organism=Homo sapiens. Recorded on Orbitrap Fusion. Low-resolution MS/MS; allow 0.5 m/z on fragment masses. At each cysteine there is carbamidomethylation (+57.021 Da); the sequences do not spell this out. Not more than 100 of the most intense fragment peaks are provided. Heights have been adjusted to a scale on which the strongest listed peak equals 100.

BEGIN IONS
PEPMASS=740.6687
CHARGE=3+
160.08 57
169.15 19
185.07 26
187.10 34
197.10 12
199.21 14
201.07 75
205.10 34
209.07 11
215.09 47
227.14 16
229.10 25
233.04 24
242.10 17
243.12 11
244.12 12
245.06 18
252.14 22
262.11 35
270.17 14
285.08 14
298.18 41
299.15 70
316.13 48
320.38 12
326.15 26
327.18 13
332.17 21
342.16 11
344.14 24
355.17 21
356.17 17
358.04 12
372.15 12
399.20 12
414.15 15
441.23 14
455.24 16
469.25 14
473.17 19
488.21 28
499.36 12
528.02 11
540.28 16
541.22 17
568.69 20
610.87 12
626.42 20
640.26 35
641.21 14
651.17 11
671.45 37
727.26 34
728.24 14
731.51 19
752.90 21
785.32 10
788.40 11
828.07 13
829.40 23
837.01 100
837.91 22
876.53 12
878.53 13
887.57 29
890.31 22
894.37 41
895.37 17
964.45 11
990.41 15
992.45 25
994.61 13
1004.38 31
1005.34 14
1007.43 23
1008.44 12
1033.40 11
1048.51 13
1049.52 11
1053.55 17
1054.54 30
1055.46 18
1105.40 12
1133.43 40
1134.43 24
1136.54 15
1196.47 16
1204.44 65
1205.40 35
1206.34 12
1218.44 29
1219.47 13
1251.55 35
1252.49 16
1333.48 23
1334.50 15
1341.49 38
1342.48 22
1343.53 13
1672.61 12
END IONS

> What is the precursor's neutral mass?
2218.984 Da; that is (m/z − 1.00728) times 3.

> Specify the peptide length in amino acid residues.
Residue count: 19.

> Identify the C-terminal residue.
R, that is, arginine.

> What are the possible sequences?
MTTLTPAYHAENYSPEDNR[Label:13C(6)15N(4)]
Certainty: 99%
Other contenders: n/a

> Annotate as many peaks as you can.
185.07 (y1) | 299.15 (y2) | 414.15 (y3) | 640.26 (y5) | 727.26 (y6) | 890.31 (y7) | 1004.38 (y8) | 1133.43 (y9) | 1204.44 (y10) | 1341.49 (y11) | 671.45 (y11++) | 752.90 (y12++) | 788.40 (y13++) | 1672.61 (y14) | 837.01 (y14++) | 887.57 (y15++) | 994.61 (y17++) | 233.04 (b2) | 316.13 (b3-H2O) | 205.10 (a2) | 641.21 (y5 iso1) | 728.24 (y6 iso1) | 1005.34 (y8 iso1) | 1134.43 (y9 iso1) | 1205.40 (y10 iso1) | 1342.48 (y11 iso1)

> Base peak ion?
The ion observed at m/z 837.01 is y14++. It represents the last 14 residues (PAYHAENYSPEDNR), charge 2+.